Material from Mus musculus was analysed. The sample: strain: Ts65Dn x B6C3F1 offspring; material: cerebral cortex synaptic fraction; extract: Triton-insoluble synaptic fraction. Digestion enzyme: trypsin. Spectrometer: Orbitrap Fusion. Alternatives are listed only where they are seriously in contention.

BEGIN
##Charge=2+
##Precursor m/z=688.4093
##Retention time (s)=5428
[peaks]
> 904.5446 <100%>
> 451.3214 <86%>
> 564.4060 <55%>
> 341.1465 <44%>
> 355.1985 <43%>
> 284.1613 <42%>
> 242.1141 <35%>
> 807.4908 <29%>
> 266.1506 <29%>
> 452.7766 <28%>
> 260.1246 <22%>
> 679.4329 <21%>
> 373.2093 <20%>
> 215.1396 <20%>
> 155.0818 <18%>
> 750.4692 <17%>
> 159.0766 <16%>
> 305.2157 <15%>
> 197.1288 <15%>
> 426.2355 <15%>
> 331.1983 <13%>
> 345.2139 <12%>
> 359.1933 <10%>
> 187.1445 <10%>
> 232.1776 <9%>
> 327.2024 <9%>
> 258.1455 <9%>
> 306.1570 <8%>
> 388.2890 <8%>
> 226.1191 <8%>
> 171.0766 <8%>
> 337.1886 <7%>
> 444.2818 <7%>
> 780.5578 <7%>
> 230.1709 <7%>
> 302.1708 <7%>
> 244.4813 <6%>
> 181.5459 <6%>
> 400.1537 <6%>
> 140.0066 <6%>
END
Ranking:
#1 LTSAVPGADIK(tmtpro) - firm
Modifications: a TMTpro tag on K11
Monoisotopic mass: 1374.8043 Da
Matched intensity: 82%
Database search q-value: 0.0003
From protein: IQ motif and SEC7 domain-containing protein 1 (Iqsec1, Q8R0S2)
Residues: 825-835
Measured neutral mass: 1374.804 Da
Residues whose order the peaks leave open: L1-T2
Marked peaks: 904.5446 [y6] | 451.3214 [y1] | 564.4060 [y2] | 341.1465 [int. PGAD] | 355.1985 [b4-18] | 284.1613 [b3-18] | 242.1141 [int. TSA-18] | 807.4908 [y5] | 452.7766 [y6^2] | 260.1246 [int. TSA] | 679.4329 [y3] | 373.2093 [b4] | 215.1396 [b2] | 155.0818 [int. PG] | 750.4692 [y4] | 159.0766 [int. SA] | 305.2157 [cleaved tag] | 197.1288 [b2-18] | 345.2139 [a4] | 359.1933 [int. TSAV] | 187.1445 [a2] | 258.1455 [int. SAV] | 226.1191 [int. PGA] | 302.1708 [b3]